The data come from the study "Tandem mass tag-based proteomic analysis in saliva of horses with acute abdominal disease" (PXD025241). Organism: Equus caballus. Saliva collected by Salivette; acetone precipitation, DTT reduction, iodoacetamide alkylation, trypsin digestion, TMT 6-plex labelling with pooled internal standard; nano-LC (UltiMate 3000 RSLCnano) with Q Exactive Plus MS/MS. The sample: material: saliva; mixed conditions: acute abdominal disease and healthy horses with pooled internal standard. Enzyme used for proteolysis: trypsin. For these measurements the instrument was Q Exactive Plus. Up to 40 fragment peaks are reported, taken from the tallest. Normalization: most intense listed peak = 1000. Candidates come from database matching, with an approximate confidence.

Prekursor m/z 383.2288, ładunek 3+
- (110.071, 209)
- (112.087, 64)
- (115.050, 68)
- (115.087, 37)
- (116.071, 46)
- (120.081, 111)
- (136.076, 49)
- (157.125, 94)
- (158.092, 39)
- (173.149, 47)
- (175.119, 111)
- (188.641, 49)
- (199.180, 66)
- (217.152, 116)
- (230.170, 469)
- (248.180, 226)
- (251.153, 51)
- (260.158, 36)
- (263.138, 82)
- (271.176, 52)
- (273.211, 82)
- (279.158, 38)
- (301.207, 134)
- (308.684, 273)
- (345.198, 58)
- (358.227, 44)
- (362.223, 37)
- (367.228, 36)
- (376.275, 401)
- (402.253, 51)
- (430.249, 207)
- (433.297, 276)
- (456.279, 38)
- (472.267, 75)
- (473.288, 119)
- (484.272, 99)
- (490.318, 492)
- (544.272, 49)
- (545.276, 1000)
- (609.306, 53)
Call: (tmt)-AEDLGGK(tmt) - 98%
Modified residues: a TMT 6/10/11-plex tag on the N-terminus and a TMT 6/10/11-plex tag on K7 | Molecular formula: C44[13C]8H88N10[15N]2O16 | Monoisotopic mass: 1146.6650 Da | Error: -0.4 ppm | Explained intensity: 62% | Bond coverage: 6 of 6 | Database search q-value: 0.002 | From protein: Polymeric immunoglobulin receptor (PIGR, A0A9L0T780) | Protein's organism: Equus caballus | Peptide ends: one end was not made by the enzyme
Labelled peaks:
  545.276 b(3)
  490.318 y(3)
  230.170 intact tag
  376.275 y(1)
  433.297 y(2)
  430.249 b(2)
  301.207 b(1)
  473.288 y(3)-NH3
  217.152 y(2)^2+
  273.211 a(1)
  115.050 GG internal
  402.253 a(2)
  188.641 y(1)^2+